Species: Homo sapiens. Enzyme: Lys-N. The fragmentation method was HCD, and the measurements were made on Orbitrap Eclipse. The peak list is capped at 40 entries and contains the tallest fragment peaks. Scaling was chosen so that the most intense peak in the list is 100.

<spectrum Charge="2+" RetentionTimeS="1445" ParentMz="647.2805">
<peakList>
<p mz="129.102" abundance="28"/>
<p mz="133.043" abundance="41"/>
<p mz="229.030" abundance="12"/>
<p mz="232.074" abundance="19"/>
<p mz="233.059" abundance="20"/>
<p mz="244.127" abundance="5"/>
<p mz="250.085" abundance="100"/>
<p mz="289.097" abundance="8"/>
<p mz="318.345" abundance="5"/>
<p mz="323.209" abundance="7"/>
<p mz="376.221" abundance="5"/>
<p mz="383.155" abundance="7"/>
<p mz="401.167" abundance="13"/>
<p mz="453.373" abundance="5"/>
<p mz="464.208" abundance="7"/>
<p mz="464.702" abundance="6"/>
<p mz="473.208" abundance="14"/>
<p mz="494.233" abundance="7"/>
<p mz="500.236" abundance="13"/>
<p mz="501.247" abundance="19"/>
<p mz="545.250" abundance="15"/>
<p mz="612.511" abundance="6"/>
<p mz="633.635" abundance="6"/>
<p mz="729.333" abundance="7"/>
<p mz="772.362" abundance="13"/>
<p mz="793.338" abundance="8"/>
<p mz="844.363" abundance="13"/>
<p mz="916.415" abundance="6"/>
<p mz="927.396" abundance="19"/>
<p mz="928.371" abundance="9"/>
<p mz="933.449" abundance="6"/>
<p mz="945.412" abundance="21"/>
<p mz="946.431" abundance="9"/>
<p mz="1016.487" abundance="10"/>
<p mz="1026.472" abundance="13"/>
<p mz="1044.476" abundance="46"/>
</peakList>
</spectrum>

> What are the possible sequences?
KQC[+57.0215]QPSDTVC[+57.0215]A
Probability correct: 99%

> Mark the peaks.
250.085	y2
545.250	b4
729.333	b6
844.363	b7
945.412	b8
473.208	b8++
1044.476	b9
232.074	y2-H2O
927.396	b8-H2O
464.208	b8-H2O++
1026.472	b9-H2O
1016.487	a9
289.097	internal-QC[+57.0215]
401.167	internal-PSDT
500.236	internal-PSDTV
133.043	imm. C(cam)

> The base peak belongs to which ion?
You are looking at y2 at m/z 250.085, which corresponds to the last 2 residues (CA), charge 1+.

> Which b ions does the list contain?
b4, b6, b7, b8 and b9.